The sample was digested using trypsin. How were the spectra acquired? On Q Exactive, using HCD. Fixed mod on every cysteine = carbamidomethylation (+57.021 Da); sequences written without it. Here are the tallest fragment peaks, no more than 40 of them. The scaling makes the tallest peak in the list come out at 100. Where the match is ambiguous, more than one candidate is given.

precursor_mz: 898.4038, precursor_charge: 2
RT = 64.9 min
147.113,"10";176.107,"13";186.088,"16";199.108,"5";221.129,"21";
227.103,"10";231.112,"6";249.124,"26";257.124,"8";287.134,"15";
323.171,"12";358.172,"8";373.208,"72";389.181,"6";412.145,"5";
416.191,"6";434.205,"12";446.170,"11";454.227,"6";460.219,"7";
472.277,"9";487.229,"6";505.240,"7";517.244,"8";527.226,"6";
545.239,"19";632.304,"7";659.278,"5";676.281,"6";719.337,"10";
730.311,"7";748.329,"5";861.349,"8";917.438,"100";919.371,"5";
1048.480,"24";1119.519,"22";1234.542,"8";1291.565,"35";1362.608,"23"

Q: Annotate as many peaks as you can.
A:
* 147.113 = y1
* 186.088 = internal GQ
* 199.108 = internal PT
* 221.129 = a2
* 227.103 = internal PE
* 231.112 = b2-H2O
* 249.124 = b2
* 257.124 = internal GQA
* 287.134 = internal TGQ
* 358.172 = internal TGQA
* 373.208 = y3
* 416.191 = b4-H2O
* 434.205 = b4
* 446.170 = internal PTSC
* 472.277 = y4
* 487.229 = b5-H2O
* 505.240 = b5
* 545.239 = b6-NH3
* 632.304 = y5
* 659.278 = b7-H2O
* 719.337 = y6
* 730.311 = b8-H2O
* 748.329 = b8
* 861.349 = b9-H2O
* 917.438 = y8
* 1048.480 = y9
* 1119.519 = y10
* 1234.542 = y11
* 1291.565 = y12
* 1362.608 = y13

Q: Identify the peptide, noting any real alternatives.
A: FTGQAGN[Deamidated]AMPTSCVPEK, probability 99%

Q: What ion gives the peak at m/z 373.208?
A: For m/z 373.208, the assignment is y3: the last 3 residues (PEK), charge 1+.

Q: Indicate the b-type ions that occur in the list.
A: b2, b4, b5 and b8.

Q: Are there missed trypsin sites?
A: Zero.